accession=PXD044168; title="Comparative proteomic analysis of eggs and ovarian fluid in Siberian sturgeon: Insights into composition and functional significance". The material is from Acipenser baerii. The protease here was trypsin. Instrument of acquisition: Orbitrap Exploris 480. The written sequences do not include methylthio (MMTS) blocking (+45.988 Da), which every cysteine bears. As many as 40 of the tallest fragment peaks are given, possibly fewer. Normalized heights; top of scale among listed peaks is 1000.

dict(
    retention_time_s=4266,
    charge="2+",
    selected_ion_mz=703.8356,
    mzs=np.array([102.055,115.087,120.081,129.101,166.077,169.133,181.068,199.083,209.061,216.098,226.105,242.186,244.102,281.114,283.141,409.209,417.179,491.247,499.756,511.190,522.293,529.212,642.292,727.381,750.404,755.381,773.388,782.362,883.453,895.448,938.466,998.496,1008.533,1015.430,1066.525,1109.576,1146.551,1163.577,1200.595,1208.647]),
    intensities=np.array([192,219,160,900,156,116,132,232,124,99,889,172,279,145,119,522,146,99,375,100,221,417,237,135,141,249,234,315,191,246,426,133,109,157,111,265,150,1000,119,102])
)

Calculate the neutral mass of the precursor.
First m/z − 1.00728, then × 2: 1405.657 Da.

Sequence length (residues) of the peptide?
Residue count: 12.

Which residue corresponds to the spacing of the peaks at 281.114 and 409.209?
A gap of 128.095 fits lysine (K), residue mass 128.095.

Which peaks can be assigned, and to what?
y2 281.114 | y3 409.209 | y4 522.293 | y6 750.404 | y8 938.466 | y9 1066.525 | y10 1163.577 | y10-NH3 1146.551 | a1 102.055 | a2 216.098 | int(PQG) 283.141 | int(GMDI) 417.179 | int(PQGMDI) 642.292 | imm(F) 120.081

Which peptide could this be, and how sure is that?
{"ENPQGMDILKDF": 0.99}

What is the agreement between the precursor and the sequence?
The calculated value is m/z 703.8347, and the resulting error is +1.3 ppm.

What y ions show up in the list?
y2, y3, y4, y6, y8, y9 and y10.